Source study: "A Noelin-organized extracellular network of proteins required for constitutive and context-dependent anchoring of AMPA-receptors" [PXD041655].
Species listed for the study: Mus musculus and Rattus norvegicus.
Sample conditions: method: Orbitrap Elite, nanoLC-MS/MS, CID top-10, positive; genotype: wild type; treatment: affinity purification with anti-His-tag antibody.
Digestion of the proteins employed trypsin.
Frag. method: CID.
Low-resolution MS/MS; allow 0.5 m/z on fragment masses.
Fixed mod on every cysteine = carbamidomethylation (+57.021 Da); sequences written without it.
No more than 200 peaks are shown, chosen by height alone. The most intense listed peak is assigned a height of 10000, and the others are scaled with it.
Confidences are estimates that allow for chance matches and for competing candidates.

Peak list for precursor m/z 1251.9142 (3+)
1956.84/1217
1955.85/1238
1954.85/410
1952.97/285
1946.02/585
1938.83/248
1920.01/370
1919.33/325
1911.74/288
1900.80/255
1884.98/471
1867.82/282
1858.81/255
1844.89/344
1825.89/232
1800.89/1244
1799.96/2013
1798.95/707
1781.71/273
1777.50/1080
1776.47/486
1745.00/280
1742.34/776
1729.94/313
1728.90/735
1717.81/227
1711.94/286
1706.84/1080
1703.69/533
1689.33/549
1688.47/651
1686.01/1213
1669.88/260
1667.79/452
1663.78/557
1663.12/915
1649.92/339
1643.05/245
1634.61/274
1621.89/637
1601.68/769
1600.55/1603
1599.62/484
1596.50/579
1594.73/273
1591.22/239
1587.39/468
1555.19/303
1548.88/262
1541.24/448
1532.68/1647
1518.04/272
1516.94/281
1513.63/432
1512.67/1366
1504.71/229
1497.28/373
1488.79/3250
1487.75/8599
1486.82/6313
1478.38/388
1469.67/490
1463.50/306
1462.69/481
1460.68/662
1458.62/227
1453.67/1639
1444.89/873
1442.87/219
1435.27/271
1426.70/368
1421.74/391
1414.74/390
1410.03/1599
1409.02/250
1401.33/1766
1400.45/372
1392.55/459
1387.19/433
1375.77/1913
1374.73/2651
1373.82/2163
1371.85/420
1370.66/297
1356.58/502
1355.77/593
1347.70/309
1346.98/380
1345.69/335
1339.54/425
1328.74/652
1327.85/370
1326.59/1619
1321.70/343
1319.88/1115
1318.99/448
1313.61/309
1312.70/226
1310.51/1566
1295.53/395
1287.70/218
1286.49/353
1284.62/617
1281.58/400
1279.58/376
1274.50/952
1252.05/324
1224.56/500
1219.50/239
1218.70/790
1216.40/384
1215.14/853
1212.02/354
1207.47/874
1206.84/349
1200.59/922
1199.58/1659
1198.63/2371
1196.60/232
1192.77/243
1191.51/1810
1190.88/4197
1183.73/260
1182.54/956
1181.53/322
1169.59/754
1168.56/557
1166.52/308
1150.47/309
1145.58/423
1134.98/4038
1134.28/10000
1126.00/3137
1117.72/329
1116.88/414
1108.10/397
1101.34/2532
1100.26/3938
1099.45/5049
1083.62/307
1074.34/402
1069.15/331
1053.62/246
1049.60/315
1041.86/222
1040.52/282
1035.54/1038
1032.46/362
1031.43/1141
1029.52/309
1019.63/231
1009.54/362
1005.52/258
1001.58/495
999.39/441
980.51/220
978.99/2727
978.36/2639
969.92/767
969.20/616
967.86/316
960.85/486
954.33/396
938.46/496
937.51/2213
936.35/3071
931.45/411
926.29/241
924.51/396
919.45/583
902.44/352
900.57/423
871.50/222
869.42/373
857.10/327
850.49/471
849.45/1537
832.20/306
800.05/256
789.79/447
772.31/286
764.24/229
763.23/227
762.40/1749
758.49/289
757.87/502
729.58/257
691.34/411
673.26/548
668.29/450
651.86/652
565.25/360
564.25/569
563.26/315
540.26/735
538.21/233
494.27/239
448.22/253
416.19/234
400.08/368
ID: LSAASGGTLDRSTGVLPTN[Deamidated]PEESWQVYSSAQDSEGR (prob. 0.60); alternatively LSAASGGTLDR[Deamidated]STGVLPTNPEESWQVYSSAQDSEGR (prob. 0.10); alternatively LSAASGGTLDRSTGVLPTNPEESWQ[Deamidated]VYSSAQDSEGR (prob. 0.05)
Localization is not certain.
Precursor neutral mass: 3752.721 Da
Peaks accounted for for the leading candidate:
1134.28 → y20(2+)
1487.75 → b29-H2O(2+)
1486.82 → b16
1099.45 → y10
1190.88 → y21(2+)
1100.26 → y10 13C
936.35 → y9
978.36 → y17(2+)
1198.63 → y11
937.51 → y9 13C
1373.82 → b15
1799.96 → b19
762.40 → y7
1199.58 → y11 13C
1532.68 → b30(2+)
1453.67 → b28(2+)
1326.59 → y12
1410.03 → b27(2+)
849.45 → y8
1512.67 → y13
1800.89 → b19 13C
1319.88 → y24(2+)
1777.50 → y34(2+)
1035.54 → y18(2+)
1274.50 → b14
1663.12 → y31(2+)
1728.90 → y15
850.49 → y8 13C
1513.63 → y13 13C
691.34 → y6
1954.85 → y17
563.26 → y5
1729.94 → y15 13C
1029.52 → b11
758.49 → b9
448.22 → y4
763.23 → y7 13C